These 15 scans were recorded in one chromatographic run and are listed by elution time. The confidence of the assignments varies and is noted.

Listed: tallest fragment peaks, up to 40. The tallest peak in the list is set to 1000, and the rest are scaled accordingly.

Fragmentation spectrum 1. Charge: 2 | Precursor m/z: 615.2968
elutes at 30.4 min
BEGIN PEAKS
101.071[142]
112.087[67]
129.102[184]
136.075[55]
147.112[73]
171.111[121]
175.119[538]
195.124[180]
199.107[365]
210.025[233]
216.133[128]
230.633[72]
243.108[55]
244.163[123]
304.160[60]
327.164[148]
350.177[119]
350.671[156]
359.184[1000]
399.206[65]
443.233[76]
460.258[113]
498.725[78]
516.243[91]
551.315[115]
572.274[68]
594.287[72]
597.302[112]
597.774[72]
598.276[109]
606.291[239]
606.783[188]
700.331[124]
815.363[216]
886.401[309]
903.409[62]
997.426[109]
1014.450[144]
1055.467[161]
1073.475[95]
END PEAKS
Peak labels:
175.119: y1 +R
304.160: y2 +E
460.258: y3 +R
359.184: y5(2+) +QE
903.409: y7 +AD
516.243: y8(2+) +Q
199.107: b2 +[Formyl]-AV
327.164: b3 +Q
1055.467: b9
443.233: y3-NH3
572.274: y4-NH3
700.331: y5-NH3
350.177: y5-H2O(2+)
350.671: y5-NH3(2+)
815.363: y6-NH3
886.401: y7-NH3
1014.450: y8-NH3
171.111: a2
606.291: parent-H2O(2+)
606.783: parent-NH3(2+)
101.071: immonium Q
112.087: immonium R-NH3
Assignment: [Formyl]-AVQADQERER (prob. 85%)
Modifications: formylation on the N-terminus; Formula: C48H80N18O20; Precursor mass error: -0.5 ppm; Bonds covered: 6 of 9; Taxon: Mus musculus

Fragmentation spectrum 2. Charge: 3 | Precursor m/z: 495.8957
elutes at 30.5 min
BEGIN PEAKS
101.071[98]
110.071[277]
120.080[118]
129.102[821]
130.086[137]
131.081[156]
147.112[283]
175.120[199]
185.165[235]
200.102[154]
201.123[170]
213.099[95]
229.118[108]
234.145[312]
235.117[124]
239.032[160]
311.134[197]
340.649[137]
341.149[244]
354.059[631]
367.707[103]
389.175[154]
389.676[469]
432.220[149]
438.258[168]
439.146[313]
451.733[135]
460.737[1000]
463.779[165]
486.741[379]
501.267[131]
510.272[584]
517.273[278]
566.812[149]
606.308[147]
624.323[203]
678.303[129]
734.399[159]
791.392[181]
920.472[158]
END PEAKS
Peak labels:
147.112: y1 +K
234.145: y2 +S
606.308: y5 +DKE
734.399: y6 +K
367.707: y6(2+)
432.220: y7(2+) +E
920.472: y8 +G
460.737: y8(2+)
510.272: y9(2+) +V
566.812: y10(2+) +L
624.323: y11(2+) +D
239.032: b2 +SC[Trioxidation]
354.059: b3 +D
129.102: y1-H2O
130.086: y1-NH3
451.733: y8-H2O(2+)
501.267: y9-H2O(2+)
201.123: int DL-CO
229.118: int DL
Assignment: SC[Trioxidation]DLVGEKDKESK (prob. 90%)
Modifications: trioxidation on C2; Formula: C58H100N16O27S; Precursor mass error: -0.8 ppm; Bonds covered: 9 of 12; Taxon: Mus musculus

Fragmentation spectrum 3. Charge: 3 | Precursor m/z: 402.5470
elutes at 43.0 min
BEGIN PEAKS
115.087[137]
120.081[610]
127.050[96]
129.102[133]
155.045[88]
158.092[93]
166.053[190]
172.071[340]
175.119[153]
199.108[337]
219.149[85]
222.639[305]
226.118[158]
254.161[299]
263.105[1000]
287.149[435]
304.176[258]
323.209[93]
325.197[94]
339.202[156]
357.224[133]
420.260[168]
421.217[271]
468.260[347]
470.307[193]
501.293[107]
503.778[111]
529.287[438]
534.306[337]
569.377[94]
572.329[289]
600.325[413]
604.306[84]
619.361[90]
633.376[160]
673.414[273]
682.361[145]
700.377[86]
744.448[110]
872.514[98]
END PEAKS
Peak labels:
175.119: y1 +R
604.306: y5
158.092: y1-NH3
219.149: a2
120.081: immonium F
Assignment: FVNQLKGES[Formyl]R (prob. 30%)

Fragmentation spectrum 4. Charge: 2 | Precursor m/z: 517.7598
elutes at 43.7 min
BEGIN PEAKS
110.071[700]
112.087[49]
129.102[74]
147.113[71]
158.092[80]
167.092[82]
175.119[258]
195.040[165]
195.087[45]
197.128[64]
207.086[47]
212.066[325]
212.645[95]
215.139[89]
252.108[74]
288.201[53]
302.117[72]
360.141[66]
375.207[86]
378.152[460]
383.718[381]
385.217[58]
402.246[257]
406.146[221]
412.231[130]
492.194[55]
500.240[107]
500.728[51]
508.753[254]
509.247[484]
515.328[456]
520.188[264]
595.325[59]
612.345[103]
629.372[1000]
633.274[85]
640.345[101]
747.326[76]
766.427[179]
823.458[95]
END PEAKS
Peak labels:
175.119: y1 +R
288.201: y2 +L
402.246: y3 +N
515.328: y4 +L
629.372: y5 +N
766.427: y6 +H
383.718: y6(2+)
823.458: y7 +G
412.231: y7(2+)
212.066: b2 +N[Ammonia-loss]N
406.146: b4 +GH
520.188: b5 +N
633.274: b6 +L
747.326: b7 +N
158.092: y1-NH3
385.217: y3-NH3
612.345: y5-NH3
375.207: y6-NH3(2+)
195.040: b2-NH3
378.152: a4
492.194: a5
508.753: parent-H2O(2+)
509.247: parent-NH3(2+)
167.092: int GH-CO
195.087: int GH
252.108: int HN
110.071: immonium H
112.087: immonium R-NH3
Assignment: N[Ammonia-loss]NGHNLNLR (prob. 35%); or NN[Ammonia-loss]GHNLNLR (prob. 35%)
Positional isomers that this scan does not fully resolve.

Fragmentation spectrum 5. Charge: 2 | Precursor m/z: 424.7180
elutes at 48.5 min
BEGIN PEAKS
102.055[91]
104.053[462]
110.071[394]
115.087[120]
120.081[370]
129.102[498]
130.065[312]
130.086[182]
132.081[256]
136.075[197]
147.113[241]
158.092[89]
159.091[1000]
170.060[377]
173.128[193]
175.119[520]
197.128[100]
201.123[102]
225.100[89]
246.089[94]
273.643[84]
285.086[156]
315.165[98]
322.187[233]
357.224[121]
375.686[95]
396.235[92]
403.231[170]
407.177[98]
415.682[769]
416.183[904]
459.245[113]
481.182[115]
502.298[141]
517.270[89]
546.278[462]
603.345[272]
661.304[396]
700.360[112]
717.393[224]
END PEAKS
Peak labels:
175.119: y1 +R
403.231: y3 +LS[Formyl]
502.298: y4 +V
603.345: y5 +T
717.393: y6 +N
246.089: b2 +MN
158.092: y1-NH3
700.360: y6-NH3
104.053: immonium M
Assignment: MNTVLS[Formyl]R (prob. 90%)
Modifications: formylation on S6; Formula: C34H61N11O12S; Precursor mass error: -0.9 ppm; Bonds covered: 5 of 6; Taxon: Mus musculus

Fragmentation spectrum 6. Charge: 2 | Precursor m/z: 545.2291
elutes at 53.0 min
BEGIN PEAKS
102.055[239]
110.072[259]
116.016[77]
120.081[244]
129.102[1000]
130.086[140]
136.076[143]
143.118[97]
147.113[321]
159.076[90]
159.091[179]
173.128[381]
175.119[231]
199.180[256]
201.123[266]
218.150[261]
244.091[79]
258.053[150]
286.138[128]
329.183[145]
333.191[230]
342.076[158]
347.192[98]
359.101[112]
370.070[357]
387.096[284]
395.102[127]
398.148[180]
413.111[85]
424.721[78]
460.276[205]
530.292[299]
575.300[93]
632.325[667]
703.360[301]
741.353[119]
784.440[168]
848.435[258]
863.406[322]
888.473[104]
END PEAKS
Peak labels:
147.113: y1 +K
218.150: y2 +A
347.192: y3 +E
460.276: y4 +I
575.300: y5 +D
632.325: y6 +G
703.360: y7 +A
258.053: b2 +C[Carbamidomethyl]N[Ammonia-loss]
387.096: b3 +E
129.102: y1-H2O
130.086: y1-NH3
201.123: y2-NH3
329.183: y3-H2O
370.070: b3-NH3
359.101: a3
244.091: int AGD
286.138: int GDI
102.055: immonium E
Assignment: C[Carbamidomethyl]N[Ammonia-loss]EAGDIEAK (prob. 75%)

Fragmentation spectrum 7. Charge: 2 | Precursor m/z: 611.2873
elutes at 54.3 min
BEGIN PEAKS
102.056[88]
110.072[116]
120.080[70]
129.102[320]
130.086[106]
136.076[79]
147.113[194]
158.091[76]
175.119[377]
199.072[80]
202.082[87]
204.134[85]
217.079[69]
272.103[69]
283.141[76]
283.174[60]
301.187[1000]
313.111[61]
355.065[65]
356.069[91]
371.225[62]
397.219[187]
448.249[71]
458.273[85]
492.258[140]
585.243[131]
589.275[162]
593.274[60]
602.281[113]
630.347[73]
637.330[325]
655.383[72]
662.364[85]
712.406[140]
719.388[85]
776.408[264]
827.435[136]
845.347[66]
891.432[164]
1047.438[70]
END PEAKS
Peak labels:
175.119: y1 +R
637.330: y5
397.219: y6(2+) +R
585.243: b5
158.091: y1-NH3
776.408: y6-NH3
272.103: a3
602.281: parent-H2O(2+)
102.056: immonium E
136.076: immonium Y
Assignment: C[Pyro-carbamidomethyl]GVERPYTTR (prob. 35%)

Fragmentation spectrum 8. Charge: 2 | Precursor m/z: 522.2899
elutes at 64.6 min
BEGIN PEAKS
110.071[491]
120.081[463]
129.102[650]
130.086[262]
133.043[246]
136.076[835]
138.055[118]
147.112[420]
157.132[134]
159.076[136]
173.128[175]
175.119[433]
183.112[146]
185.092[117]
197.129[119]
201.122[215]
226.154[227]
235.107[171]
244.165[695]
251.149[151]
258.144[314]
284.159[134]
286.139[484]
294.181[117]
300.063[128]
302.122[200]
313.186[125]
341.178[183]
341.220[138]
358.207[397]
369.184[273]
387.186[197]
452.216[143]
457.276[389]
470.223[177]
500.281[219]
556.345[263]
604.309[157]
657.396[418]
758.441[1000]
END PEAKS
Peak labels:
147.112: y1 +K
244.165: y2 +P
358.207: y3 +N
457.276: y4 +V
556.345: y5 +V
657.396: y6 +T
758.441: y7 +T
286.139: b3 +[Formyl]-SAV
387.186: b4 +T
129.102: y1-H2O
130.086: y1-NH3
226.154: y2-H2O
341.178: y3-NH3
470.223: b5-H2O
159.076: a2
258.144: a3
173.128: int VT-CO
183.112: int VT-H2O
201.122: int VT
313.186: int VVN
Assignment: [Formyl]-SAVTTVVNPK (prob. 80%)

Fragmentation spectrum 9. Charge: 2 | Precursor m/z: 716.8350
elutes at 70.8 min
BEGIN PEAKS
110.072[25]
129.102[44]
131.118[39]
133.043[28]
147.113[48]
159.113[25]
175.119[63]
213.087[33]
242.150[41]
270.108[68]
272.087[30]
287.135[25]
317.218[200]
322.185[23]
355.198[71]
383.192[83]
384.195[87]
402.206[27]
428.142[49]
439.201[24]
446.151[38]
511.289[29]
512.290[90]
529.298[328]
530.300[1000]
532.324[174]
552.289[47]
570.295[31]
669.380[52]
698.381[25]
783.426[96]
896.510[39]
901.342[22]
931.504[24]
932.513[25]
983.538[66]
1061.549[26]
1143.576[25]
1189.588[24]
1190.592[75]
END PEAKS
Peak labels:
175.119: y1 +R
322.185: y2 +F
532.324: y4 +PI
669.380: y5 +H
783.426: y6 +N
896.510: y7 +I
983.538: y8 +S
1143.576: y9 +C[Carbamidomethyl]
901.342: b8
272.087: b3-H2O
110.072: immonium H
133.043: immonium C(cam)
Assignment: [Formyl]-SSSC[Carbamidomethyl]SINHPIFR (prob. 60%); or S[Formyl]SSC[Carbamidomethyl]SINHPIFR (prob. 10%); or SS[Formyl]SC[Carbamidomethyl]SINHPIFR (prob. 10%); or SSS[Formyl]C[Carbamidomethyl]SINHPIFR (prob. 10%)
Positional isomers that this scan does not fully resolve.
Taxon: Mus musculus

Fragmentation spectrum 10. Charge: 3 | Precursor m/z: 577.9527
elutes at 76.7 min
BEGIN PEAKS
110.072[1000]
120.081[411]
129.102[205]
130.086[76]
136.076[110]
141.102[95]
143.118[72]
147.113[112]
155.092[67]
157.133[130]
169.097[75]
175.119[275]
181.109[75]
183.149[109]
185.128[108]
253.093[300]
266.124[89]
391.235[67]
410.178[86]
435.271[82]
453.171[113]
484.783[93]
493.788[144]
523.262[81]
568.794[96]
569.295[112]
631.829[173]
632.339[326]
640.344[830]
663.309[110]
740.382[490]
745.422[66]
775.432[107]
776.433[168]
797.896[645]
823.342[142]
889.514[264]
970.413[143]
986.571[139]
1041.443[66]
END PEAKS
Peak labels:
175.119: y1 +R
435.271: y3 +LF
640.344: y10(2+)
740.382: y12(2+) +AE
797.896: y13(2+) +D
253.093: b2 +HD
453.171: b4 +AE
631.829: y10-NH3(2+)
110.072: immonium H
120.081: immonium F
136.076: immonium Y
Assignment: HDAEPPTRYETLFR (prob. 85%)
Modifications: none; Formula: C77H114N22O24; Precursor mass error: -0.8 ppm; Bonds covered: 5 of 13; Taxon: Mus musculus

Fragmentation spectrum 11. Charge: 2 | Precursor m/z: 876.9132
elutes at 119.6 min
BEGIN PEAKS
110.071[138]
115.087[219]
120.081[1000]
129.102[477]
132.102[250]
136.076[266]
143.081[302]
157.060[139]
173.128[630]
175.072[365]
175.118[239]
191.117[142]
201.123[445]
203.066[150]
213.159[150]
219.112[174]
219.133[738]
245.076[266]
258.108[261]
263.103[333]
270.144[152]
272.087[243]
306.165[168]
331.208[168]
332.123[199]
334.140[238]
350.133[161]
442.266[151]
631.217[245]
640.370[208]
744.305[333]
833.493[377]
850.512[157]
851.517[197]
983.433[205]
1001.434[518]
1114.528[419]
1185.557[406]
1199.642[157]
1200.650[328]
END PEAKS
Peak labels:
132.102: y1 +L
219.133: y2 +S
306.165: y3 +S
143.081: b2 +AA
258.108: b3 +D
631.217: b6 +EDE
744.305: b7 +L
1001.434: b9 +KE
1114.528: b10 +I
1185.557: b11 +A
201.123: y2-H2O
983.433: b9-H2O
115.087: a2
157.060: int SS-H2O
175.072: int SS
191.117: int AF-CO
203.066: int DS
219.112: int AF
245.076: int DE
263.103: int FD
332.123: int FDS-H2O
334.140: int AFD
350.133: int FDS
442.266: int KEIA
120.081: immonium F
Assignment: AADEDELKEIAFDSSL (prob. 99%)
Modifications: none; Formula: C75H117N17O31; Precursor mass error: +1.0 ppm; Bonds covered: 10 of 15; Taxon: Mus musculus

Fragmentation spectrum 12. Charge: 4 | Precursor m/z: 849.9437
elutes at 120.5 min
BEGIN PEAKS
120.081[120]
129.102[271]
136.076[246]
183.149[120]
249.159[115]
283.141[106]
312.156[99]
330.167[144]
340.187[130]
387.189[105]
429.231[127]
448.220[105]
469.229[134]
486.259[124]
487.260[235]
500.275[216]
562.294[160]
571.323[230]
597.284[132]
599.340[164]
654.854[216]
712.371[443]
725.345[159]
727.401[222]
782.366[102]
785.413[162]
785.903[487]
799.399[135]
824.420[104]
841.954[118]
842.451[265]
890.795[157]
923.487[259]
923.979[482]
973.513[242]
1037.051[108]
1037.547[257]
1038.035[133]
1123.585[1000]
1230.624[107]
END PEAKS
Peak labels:
487.260: y4
712.371: y6 +PQ
799.399: y7 +S
1123.585: y11
562.294: y11(2+)
654.854: y13(2+) +GK
785.903: y15(2+) +FN[Deamidated]
842.451: y16(2+) +I
923.979: y17(2+) +Y
973.513: y18(2+) +V
1037.547: y20(2+) +GA
1230.624: y23(2+) +EEQ
890.795: y25(3+) +PL
330.167: b3 +LTD
429.231: b4 +V
500.275: b5 +A
599.340: b6 +V
727.401: b8 +GA
782.366: y7-NH3
312.156: b3-H2O
340.187: int PLE
387.189: int TDVA
448.220: int FN[Deamidated]GK
469.229: int PLEE
597.284: int PLEEQ
120.081: immonium F
136.076: immonium Y
Assignment: LTDVAVGAPLEEQGAVYIFN[Deamidated]GKPGGLSPQPSQR (prob. 90%)
Modifications: deamidation on N20; Formula: C151H238N40O49; Precursor mass error: +2.8 ppm; Bonds covered: 16 of 32; Taxon: Mus musculus

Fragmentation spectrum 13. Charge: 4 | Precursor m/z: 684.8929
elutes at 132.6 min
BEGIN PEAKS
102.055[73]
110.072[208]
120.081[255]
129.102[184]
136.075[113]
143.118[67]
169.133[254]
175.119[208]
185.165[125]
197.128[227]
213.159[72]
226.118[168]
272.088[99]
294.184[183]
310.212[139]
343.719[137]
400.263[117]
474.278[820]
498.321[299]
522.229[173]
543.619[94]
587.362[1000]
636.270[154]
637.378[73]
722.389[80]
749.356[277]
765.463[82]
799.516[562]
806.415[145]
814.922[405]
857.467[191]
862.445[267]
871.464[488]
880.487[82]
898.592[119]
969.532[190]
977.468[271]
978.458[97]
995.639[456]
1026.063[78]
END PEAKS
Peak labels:
175.119: y1 +R
474.278: y4 +GNK
587.362: y5 +L
294.184: y5(2+)
343.719: y6(2+) +V
799.516: y7 +L
400.263: y7(2+)
898.592: y8 +V
995.639: y9 +P
498.321: y9(2+)
272.088: b2 +[Formyl]-NE
522.229: b4 +LH
636.270: b5 +N
749.356: b6 +L
862.445: b7 +L
977.468: b8 +D
722.389: b12(2+)
814.922: b14(2+) +QG
543.619: b14(3+)
871.464: b15(2+) +I
969.532: b17(2+) +PV
1026.063: b18(2+) +L
806.415: b14-NH3(2+)
169.133: int PV-CO
185.165: int VL-CO
197.128: int PV
213.159: int VL
226.118: int PQ
310.212: int IPV
102.055: immonium E
110.072: immonium H
Assignment: [Formyl]-NELHNLLDKPQLQGIPVLVLGNKR (prob. 90%)
Modifications: formylation on the N-terminus; Formula: C122H206N36O35; Precursor mass error: -0.8 ppm; Bonds covered: 15 of 23

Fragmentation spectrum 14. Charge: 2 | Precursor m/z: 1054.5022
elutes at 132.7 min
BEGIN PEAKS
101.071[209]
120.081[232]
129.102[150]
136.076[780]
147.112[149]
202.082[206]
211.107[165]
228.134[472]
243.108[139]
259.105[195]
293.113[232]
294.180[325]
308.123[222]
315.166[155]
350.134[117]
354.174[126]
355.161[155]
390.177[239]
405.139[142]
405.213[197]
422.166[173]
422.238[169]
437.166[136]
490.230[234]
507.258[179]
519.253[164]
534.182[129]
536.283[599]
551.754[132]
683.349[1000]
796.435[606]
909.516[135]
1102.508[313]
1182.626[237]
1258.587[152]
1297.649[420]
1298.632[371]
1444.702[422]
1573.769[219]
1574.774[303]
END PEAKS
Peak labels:
147.112: y1 +K
294.180: y2 +F
422.238: y3 +Q
536.283: y4 +N
683.349: y5 +F
796.435: y6 +I
909.516: y7 +I
1182.626: y10 +EGS
1297.649: y11 +D
1444.702: y12 +F
1573.769: y13 +E
228.134: b2 +LN
315.166: b3 +S
129.102: y1-H2O
405.213: y3-NH3
519.253: y4-NH3
211.107: b2-NH3
354.174: b4-H2O
355.161: b4-NH3
202.082: int NS
243.108: int NQ
259.105: int NSG
293.113: int YE
308.123: int SGY
350.134: int GYE
390.177: int FNQ
422.166: int NSGY
437.166: int SGYE
101.071: immonium Q
120.081: immonium F
136.076: immonium Y
1574.774: y13+i
Assignment: LNSGYEFDEGSIIFNQFK (prob. 99%)
Modifications: none; Formula: C97H138N22O31; Precursor mass error: +0.0 ppm; Bonds covered: 13 of 17; Taxon: Mus musculus

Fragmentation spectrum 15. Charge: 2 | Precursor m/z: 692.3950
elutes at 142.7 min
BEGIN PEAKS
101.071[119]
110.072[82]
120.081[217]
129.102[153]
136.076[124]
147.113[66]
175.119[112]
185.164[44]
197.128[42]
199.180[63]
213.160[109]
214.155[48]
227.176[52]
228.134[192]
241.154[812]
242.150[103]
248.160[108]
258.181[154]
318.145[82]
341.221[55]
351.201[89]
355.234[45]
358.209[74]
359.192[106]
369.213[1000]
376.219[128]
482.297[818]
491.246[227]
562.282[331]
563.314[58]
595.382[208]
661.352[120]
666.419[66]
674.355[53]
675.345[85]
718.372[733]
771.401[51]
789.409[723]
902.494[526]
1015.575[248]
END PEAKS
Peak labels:
147.113: y1 +K
248.160: y2 +T
376.219: y3 +Q
491.246: y4 +D
562.282: y5 +A
661.352: y6 +V
718.372: y7 +G
789.409: y8 +A
902.494: y9 +L
1015.575: y10 +L
241.154: b2 +[Formyl]-IV
369.213: b3 +Q
482.297: b4 +L
595.382: b5 +L
666.419: b6 +A
129.102: y1-H2O
358.209: y3-H2O
359.192: y3-NH3
771.401: y8-H2O
563.314: y11-H2O(2+)
351.201: b3-H2O
213.160: a2
341.221: a3
199.180: int LL-CO
214.155: int QL-CO
227.176: int LL
228.134: int VQ
242.150: int QL
355.234: int QLL
101.071: immonium Q
Assignment: [Formyl]-IVQLLAGVADQTK (prob. 90%)
Modifications: formylation on the N-terminus; Formula: C61H106N16O20; Precursor mass error: -1.1 ppm; Bonds covered: 11 of 12; Taxon: Mus musculus

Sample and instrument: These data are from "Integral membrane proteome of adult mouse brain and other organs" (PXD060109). Taxon: Mus musculus. Conditions of this sample: genotype: wild type; material: spleen; extract: integral membrane fraction (carbonate-extracted); time: adult. The proteins had been digested by trypsin.